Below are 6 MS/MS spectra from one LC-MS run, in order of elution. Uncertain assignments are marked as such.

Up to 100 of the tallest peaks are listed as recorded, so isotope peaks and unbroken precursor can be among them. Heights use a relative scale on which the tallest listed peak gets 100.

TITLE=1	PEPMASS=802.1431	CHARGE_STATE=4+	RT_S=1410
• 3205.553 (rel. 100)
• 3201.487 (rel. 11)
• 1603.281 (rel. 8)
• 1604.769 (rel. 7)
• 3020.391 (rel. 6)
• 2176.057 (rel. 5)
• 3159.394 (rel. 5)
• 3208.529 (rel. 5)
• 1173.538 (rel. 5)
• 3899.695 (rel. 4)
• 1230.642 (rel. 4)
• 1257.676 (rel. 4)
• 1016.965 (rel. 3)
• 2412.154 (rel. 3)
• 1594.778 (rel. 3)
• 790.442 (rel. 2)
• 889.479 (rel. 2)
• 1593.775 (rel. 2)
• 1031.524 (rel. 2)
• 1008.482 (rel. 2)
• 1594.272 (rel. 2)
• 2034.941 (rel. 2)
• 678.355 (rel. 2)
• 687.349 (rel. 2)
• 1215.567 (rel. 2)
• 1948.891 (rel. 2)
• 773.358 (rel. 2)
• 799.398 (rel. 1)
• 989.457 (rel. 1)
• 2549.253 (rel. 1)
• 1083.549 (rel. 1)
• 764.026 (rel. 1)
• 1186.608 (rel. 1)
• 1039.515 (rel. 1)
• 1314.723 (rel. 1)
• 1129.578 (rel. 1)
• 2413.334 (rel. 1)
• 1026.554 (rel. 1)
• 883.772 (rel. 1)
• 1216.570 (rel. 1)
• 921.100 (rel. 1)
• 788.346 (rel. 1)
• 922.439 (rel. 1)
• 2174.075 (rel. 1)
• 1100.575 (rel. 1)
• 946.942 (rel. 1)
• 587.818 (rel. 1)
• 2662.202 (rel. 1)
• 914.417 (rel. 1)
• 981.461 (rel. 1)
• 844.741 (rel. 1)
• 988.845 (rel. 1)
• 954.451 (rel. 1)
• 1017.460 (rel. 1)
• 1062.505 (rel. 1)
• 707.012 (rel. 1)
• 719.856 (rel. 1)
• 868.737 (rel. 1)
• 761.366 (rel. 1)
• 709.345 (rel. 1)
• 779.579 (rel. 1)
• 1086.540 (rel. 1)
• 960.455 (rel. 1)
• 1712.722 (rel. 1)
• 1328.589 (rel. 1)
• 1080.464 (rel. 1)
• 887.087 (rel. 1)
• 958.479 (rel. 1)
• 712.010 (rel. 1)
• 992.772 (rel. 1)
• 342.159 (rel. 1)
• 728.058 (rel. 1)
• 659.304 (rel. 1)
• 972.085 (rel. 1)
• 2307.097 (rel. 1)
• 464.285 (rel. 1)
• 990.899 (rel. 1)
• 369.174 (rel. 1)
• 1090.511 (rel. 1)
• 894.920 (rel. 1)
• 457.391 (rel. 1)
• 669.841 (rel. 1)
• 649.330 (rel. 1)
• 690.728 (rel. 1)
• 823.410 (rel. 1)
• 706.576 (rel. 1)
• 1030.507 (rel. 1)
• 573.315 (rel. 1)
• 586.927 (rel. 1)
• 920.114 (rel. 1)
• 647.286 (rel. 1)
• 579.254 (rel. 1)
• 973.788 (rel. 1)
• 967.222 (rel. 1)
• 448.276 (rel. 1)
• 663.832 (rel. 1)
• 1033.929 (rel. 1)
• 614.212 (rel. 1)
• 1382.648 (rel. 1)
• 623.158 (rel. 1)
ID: GKWERPFEVKDTE(cam)EEDFHVDQVTTVK (confidence 5%); else GKWERPFEVKDTEE(cam)EDFHVDQVTTVK (confidence 5%); else GKWERPFEVKDTEEE(cam)DFHVDQVTTVK (confidence 5%); else GKWERPFEVKD(cam)TEEEDFHVDQVTTVK (confidence 5%)
These differ only in where the modification sits.
Ion assignments (best match): 3205.553 -> parent, 1603.281 -> parent(2+), 3020.391 -> y24, 2176.057 -> y18, 1257.676 -> b10, 1016.965 -> b16(2+), 790.442 -> y7, 678.355 -> b11-17(2+), 1948.891 -> y16, 2549.253 -> y21, 1129.578 -> b9, 1026.554 -> y9, 1017.460 -> b16(2+)+i, 709.345 -> y12(2+), 887.087 -> b21(3+), 1090.511 -> b17(2+), 894.920 -> b14(2+), 1030.507 -> b8, 920.114 -> b22(3+), 448.276 -> y4

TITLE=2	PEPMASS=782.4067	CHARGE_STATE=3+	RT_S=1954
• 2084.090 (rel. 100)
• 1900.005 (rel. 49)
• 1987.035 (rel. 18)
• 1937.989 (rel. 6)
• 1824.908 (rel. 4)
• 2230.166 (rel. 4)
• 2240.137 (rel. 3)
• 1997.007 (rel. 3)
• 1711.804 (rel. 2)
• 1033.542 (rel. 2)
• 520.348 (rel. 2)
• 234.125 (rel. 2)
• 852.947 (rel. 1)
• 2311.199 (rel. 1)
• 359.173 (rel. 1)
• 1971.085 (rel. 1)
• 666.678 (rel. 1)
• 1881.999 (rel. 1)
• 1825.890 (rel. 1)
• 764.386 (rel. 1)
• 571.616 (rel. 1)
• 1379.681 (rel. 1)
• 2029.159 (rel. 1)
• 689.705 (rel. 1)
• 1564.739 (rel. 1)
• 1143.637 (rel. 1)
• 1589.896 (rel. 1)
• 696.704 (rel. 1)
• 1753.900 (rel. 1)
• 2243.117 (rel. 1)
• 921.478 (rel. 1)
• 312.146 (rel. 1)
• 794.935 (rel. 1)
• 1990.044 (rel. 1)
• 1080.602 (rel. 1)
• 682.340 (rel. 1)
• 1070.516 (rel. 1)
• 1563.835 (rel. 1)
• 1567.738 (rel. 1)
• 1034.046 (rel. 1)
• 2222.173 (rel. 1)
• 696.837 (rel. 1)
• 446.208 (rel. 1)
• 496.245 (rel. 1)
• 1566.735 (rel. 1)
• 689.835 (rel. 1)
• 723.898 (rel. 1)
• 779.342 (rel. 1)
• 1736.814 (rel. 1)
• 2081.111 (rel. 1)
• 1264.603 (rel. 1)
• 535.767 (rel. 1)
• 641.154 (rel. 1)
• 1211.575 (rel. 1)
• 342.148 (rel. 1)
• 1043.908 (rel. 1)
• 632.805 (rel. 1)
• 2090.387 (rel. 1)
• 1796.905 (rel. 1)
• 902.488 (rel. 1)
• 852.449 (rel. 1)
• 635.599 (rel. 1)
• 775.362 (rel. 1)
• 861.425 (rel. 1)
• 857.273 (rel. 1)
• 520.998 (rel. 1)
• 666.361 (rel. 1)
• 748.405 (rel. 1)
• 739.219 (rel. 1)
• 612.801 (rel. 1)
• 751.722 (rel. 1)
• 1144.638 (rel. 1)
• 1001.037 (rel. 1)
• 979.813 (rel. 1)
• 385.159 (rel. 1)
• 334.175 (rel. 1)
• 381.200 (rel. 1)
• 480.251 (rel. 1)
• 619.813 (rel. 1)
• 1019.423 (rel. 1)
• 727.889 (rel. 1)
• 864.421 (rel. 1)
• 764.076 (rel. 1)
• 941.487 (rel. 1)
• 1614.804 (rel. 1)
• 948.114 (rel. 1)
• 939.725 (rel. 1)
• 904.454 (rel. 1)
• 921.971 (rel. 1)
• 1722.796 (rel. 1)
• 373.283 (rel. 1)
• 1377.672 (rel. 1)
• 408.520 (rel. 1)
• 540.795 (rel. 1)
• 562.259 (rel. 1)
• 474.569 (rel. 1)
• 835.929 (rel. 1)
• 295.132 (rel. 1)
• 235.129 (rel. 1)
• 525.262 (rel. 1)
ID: NFPSPVDAAFRQGHN(deam)SVFLIK (confidence 35%); else NFPSPVDAAFRQ(deam)GHNSVFLIK (confidence 10%)
These differ only in where the modification sits.
Ion assignments (best match): 2084.090 -> y19, 1900.005 -> y17, 1987.035 -> y18, 1033.542 -> y19-18(2+), 520.348 -> y4, 234.125 -> a2, 359.173 -> b3, 1881.999 -> y17-18, 794.935 -> y14(2+), 1034.046 -> y19-18(2+)+i, 723.898 -> y12(2+), 342.148 -> b3-17, 852.449 -> y15(2+), 334.175 -> SVF internal, 373.283 -> y3, 235.129 -> a2+i

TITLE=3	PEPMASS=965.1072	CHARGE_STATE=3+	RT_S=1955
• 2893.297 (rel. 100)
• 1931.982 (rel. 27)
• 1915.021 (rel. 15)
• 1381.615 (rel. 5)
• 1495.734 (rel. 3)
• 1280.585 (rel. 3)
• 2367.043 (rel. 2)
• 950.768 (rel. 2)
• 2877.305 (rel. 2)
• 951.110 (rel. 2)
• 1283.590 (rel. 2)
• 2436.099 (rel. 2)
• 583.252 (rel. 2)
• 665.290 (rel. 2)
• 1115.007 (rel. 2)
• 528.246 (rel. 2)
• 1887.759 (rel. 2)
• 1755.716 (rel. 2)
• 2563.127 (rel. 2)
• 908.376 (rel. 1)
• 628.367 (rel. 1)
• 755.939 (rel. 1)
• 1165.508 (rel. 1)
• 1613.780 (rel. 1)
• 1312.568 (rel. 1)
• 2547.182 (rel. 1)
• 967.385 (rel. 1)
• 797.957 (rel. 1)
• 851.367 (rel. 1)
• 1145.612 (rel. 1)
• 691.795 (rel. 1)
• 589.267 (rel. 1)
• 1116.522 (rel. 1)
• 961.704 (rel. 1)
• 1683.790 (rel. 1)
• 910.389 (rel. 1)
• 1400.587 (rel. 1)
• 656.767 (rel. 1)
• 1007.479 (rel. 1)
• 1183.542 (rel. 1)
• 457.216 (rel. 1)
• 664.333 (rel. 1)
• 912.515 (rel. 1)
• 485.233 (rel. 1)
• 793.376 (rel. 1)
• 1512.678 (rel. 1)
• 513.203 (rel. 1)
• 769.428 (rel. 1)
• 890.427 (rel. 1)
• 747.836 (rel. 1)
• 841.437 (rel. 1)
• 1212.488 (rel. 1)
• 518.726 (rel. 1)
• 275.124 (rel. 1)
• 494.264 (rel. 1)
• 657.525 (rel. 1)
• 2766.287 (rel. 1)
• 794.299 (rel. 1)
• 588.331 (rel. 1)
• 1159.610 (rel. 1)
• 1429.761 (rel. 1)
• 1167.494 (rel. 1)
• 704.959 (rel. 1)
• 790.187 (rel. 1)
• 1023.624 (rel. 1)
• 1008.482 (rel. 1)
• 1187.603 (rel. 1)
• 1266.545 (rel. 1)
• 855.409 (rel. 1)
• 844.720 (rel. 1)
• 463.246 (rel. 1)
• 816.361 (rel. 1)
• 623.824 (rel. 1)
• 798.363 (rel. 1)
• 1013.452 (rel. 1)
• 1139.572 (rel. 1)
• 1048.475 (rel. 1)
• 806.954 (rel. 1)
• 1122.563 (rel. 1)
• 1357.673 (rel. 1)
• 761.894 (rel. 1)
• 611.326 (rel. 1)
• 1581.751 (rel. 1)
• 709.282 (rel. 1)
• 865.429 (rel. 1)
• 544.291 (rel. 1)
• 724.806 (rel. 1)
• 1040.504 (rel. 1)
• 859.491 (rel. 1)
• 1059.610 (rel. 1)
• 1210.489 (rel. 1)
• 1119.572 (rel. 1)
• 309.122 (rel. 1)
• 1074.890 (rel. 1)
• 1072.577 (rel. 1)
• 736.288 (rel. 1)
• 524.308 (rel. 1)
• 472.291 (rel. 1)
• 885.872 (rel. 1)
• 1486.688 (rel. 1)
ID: (carb)-ADVQAHGEGQEFSITC(cam)LVDEEEMKK (confidence 35%)
Ion assignments: 2893.297 -> parent, 1381.615 -> y11, 1280.585 -> y10, 583.252 -> b11(2+), 665.290 -> b6, 1115.007 -> y19(2+), 528.246 -> b5, 1755.716 -> b16-18, 908.376 -> b9, 1165.508 -> b11, 1312.568 -> b12, 2547.182 -> y22-18, 851.367 -> b8, 691.795 -> b13-17(2+), 1007.479 -> y8, 1183.542 -> y20(2+), 664.333 -> y5, 793.376 -> y6, 1512.678 -> b14, 747.836 -> b14-18(2+), 518.726 -> b10(2+), 1008.482 -> y8+i, 798.363 -> b15-18(2+), 1013.452 -> y17-17(2+), 1581.751 -> y13

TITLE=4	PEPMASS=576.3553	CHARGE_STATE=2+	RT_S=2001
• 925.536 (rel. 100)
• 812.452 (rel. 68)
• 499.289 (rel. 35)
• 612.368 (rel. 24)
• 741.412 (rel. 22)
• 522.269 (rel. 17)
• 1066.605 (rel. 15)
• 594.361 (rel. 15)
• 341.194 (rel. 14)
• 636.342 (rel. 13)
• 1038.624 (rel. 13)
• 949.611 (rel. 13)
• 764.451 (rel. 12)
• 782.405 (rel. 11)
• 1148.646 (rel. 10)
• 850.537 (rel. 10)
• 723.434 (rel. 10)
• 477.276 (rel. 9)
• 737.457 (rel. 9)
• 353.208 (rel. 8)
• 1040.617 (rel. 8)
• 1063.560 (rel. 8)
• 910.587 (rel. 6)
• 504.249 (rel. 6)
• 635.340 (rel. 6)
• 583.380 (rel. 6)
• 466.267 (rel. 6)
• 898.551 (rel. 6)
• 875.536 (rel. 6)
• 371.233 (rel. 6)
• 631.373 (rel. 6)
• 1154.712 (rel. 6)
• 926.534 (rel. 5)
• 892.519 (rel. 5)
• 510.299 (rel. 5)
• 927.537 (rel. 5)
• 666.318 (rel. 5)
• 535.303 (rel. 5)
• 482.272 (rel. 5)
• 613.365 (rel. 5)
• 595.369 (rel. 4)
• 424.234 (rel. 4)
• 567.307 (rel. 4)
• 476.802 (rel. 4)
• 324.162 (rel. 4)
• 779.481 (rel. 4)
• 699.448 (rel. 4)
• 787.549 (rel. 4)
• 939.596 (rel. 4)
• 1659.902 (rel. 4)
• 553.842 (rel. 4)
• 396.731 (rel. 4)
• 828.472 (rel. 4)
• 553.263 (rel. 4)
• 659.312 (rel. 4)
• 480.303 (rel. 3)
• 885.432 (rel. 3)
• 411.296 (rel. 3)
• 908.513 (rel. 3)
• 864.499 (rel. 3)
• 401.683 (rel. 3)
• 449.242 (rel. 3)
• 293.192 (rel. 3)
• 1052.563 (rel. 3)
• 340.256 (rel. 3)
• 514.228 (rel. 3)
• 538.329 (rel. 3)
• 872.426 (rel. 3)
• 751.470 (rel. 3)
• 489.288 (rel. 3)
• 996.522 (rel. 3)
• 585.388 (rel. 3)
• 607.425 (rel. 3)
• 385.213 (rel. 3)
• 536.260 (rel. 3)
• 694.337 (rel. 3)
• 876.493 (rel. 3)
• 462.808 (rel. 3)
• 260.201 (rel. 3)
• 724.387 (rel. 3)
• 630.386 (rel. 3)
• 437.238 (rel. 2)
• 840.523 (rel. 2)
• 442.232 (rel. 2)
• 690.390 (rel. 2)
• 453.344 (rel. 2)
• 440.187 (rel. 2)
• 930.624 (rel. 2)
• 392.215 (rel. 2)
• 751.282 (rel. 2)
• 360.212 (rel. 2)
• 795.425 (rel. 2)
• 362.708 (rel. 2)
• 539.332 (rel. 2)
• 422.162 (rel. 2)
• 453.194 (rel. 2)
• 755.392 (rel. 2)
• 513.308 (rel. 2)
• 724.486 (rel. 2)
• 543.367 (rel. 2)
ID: ILLAELE(-h2o)QLK (confidence 85%)
Elemental formula: C54H94N12O15 | Monoisotopic mass: 1150.6962 Da | Bonds covered: 8 of 9 | Source protein: Vimentin (VIM, P08670)
Ion assignments: 925.536 -> y8, 812.452 -> y7, 499.289 -> y4, 612.368 -> y5, 741.412 -> y6, 594.361 -> y5-18, 1038.624 -> y9, 764.451 -> b7, 466.267 -> LE(-h2o)QL internal, 371.233 -> y3-17, 926.534 -> y8+i, 892.519 -> b8, 927.537 -> y8+2i, 595.369 -> y5-18+i, 411.296 -> b4, 908.513 -> y8-17, 340.256 -> b3, 260.201 -> y2, 724.387 -> y6-17, 795.425 -> y7-17

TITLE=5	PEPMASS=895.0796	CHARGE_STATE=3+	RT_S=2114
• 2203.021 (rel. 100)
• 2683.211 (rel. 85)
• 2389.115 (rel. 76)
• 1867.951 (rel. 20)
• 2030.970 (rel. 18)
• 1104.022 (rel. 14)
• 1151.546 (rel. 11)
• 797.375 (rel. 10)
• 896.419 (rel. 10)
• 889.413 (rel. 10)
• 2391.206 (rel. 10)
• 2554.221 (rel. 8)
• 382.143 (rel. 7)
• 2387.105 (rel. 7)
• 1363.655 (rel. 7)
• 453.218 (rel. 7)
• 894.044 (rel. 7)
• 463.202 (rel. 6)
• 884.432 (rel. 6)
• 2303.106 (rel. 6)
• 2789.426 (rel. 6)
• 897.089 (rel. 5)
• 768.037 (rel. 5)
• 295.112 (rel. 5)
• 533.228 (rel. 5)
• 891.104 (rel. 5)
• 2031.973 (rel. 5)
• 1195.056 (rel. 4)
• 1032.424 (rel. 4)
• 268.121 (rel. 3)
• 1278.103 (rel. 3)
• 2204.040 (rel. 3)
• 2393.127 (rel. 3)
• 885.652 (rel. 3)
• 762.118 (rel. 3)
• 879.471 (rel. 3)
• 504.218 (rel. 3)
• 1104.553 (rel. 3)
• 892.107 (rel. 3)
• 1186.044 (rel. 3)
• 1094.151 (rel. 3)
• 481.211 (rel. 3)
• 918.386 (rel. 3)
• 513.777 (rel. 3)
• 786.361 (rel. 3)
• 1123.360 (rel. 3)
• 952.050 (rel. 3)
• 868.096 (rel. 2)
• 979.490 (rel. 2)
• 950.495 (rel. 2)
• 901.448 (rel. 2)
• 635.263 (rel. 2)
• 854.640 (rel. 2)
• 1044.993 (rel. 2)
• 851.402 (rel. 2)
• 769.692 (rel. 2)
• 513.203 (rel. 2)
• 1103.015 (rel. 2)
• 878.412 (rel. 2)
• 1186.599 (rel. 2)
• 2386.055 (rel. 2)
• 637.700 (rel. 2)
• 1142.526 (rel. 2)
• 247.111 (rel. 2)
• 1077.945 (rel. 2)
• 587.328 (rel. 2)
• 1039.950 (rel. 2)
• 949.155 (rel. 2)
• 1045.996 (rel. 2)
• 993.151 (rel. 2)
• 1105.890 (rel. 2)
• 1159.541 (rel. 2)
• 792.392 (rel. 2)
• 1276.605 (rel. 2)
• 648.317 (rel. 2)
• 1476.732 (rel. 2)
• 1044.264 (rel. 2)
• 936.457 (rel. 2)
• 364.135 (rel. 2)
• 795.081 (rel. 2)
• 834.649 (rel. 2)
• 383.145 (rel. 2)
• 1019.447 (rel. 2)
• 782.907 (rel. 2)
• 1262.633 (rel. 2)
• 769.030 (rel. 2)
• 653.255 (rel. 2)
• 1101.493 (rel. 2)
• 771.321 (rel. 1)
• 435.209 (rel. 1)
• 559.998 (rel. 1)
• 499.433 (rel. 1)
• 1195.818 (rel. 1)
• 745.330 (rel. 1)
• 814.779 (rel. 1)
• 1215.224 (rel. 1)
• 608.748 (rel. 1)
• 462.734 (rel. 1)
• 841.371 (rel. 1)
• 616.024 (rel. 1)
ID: no confident match

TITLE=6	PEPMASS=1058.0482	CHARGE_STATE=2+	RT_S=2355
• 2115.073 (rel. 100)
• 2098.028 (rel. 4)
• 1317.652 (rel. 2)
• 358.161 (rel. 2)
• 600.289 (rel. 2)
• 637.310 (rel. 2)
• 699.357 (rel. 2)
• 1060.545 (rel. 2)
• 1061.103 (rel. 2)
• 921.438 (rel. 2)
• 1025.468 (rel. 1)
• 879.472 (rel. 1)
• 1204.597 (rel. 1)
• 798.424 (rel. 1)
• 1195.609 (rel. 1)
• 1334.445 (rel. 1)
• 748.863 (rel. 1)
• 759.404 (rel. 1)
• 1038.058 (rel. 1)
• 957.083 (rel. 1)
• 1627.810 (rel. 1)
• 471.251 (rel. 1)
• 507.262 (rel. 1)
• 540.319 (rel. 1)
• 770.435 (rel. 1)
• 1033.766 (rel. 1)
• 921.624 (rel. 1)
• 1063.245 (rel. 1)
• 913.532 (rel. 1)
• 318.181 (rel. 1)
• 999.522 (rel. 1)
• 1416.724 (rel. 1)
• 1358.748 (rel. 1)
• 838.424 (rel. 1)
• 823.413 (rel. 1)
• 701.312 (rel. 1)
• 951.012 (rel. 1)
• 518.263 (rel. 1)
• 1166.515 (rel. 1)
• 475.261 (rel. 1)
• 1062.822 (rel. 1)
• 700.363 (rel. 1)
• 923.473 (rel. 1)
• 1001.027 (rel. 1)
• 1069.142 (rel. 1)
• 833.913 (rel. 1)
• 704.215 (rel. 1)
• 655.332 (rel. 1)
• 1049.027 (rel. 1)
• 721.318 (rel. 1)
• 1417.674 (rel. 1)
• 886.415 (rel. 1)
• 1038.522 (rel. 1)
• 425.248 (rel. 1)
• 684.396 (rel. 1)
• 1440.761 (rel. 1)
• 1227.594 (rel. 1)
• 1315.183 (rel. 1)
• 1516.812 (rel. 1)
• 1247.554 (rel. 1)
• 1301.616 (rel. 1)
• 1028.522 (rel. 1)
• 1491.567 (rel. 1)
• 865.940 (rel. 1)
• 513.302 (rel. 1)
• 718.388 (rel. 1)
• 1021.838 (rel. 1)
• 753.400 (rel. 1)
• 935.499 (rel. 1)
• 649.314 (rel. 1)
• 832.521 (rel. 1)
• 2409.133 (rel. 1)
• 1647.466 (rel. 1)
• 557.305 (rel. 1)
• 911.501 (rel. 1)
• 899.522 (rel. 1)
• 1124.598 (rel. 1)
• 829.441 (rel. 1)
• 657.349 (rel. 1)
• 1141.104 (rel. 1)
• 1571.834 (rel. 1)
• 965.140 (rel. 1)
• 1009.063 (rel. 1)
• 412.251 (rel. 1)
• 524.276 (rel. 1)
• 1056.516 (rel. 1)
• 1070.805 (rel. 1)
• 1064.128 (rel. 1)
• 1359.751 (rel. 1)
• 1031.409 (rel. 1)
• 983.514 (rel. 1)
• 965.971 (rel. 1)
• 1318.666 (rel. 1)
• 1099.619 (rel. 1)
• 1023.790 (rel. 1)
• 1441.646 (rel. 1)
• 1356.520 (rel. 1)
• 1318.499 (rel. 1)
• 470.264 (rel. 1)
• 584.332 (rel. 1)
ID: DLEIEVVLFHPNYNIN(deam)GK (confidence 55%); else DLEIEVVLFHPN(deam)YNINGK (confidence 15%); else DLEIEVVLFHPNYN(deam)INGK (confidence 10%)
These differ only in where the modification sits.
Ion assignments (best match): 2115.073 -> parent, 1317.652 -> y11, 358.161 -> b3, 600.289 -> b5, 699.357 -> b6, 879.472 -> y15(2+), 798.424 -> b7, 1627.810 -> y14-17, 471.251 -> b4, 770.435 -> a7, 1416.724 -> y12, 700.363 -> b6+i, 833.913 -> b14-17(2+), 1049.027 -> parent-18(2+), 911.501 -> b8, 1318.666 -> y11+i

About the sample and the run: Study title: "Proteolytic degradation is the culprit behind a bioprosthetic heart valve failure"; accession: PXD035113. Sample species: Homo sapiens. Proteins were digested with trypsin. The mass spectrometer was maXis.